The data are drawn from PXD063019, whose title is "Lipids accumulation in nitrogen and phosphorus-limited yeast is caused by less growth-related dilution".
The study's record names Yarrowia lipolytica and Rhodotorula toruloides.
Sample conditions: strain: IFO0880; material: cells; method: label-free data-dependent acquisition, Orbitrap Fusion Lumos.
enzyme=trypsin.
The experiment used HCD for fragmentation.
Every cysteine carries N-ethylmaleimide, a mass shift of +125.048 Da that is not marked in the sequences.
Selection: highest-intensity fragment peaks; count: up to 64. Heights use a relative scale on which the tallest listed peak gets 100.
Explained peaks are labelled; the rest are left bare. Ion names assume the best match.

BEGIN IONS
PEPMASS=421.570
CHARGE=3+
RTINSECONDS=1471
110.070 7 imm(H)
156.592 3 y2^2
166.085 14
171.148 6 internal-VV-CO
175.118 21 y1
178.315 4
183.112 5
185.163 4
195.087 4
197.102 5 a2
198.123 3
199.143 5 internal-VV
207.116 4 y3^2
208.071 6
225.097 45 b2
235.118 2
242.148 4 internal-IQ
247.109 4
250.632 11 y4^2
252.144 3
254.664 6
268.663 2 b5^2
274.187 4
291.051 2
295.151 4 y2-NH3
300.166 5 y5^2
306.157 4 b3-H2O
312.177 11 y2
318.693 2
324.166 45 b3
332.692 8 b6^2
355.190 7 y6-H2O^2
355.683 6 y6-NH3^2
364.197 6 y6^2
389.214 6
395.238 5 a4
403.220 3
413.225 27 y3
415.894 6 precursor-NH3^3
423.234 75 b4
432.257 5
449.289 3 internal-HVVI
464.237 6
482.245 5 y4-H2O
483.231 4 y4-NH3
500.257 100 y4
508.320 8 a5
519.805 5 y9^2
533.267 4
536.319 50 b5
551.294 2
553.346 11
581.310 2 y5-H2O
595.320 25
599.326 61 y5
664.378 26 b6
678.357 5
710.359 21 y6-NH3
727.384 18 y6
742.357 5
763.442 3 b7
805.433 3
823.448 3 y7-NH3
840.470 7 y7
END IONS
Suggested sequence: SHVVIQVSTHR - 99%
Modifications: none
Theoretical neutral mass: 1261.6891 Da
Share of listed intensity explained: 82%